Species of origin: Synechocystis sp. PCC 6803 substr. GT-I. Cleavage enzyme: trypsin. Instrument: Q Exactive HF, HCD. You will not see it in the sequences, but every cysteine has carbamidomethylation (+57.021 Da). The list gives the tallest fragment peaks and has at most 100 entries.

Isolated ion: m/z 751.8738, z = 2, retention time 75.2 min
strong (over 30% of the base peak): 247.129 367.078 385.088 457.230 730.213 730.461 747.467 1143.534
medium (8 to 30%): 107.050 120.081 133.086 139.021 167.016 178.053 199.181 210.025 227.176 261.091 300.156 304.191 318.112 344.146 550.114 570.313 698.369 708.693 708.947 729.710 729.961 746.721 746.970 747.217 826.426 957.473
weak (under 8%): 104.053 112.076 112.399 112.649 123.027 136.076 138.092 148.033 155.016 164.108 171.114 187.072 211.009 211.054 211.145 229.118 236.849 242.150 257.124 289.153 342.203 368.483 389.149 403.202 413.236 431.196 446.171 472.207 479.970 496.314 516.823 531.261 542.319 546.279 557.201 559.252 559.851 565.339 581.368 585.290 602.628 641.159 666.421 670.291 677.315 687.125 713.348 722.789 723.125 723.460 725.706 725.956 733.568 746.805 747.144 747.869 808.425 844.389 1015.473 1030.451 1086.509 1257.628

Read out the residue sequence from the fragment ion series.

A neutral mass of 1501.733 Da follows from the precursor at m/z 751.8738 with charge 2+.

Start at 19.018 (water plus a proton) and follow the y series from the C-terminus:
y2 247.129: +228.111 = perhaps D + L/I, or E + V, or M + P (order unknown)
y? 546.279: +299.150 = perhaps L/I + W (order unknown)
y? 677.315: +131.036 = M
MH+ minus the last y ion: 825.43 = an unread stretch

b ladder, read from the N-terminal end, beginning with a proton (1.007):
b2 227.176: +226.169 = possibly L/I + L/I
b3 342.203: +115.027 = D
b4 457.230: +115.027 = D
b5 570.313: +113.083 = L/I
b6 698.369: +128.056 = Q
b? 826.426: +128.057 = perhaps Q, or A + G (order unknown)
b? 957.473: +131.047 = M
b? 1086.509: +129.036 = E
b? 1143.534: +57.025 = G
The gap from the last b ion to the whole peptide (MH+, less water) is 341.20, which corresponds to an unread stretch

b 1143.534 plus y 247.129 differs from the neutral mass plus two protons by 113.08 = L/I

So far the sequence reads <gap 226.169>DDLQ<gap 128.057>MEGL<gap 228.111>, with masses in place of the unread parts. L stands for leucine or isoleucine, which have the same mass.

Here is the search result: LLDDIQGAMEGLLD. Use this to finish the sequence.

226.169: LL, 226.168 by calculation
128.057: GA, 128.059 by calculation
228.111: LD, 228.111 by calculation
Total: 1501.733 Da calculated, 1501.733 Da from the precursor.

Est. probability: 99%
Fragment ions: y2+ +LD 247.129; y5+ +EGL 546.279; y6+ +M 677.315; b2+ +LL 227.176; b3+ +D 342.203; b4+ +D 457.230; b5+ +I 570.313; b6+ +Q 698.369; b8+ +GA 826.426; b9+ +M 957.473; b10+ +E 1086.509; b11+ +G 1143.534; y2-H2O+ 229.118; b8-H2O+ 808.425; a2+ 199.181; a5+ 542.319; internal QGA 257.124; internal EGL 300.156; internal MEG 318.112; internal LDD 344.146; internal GAME 389.149; internal EGLL 413.236; internal MEGL 431.196; internal DDIQ 472.207; imm(M) 104.053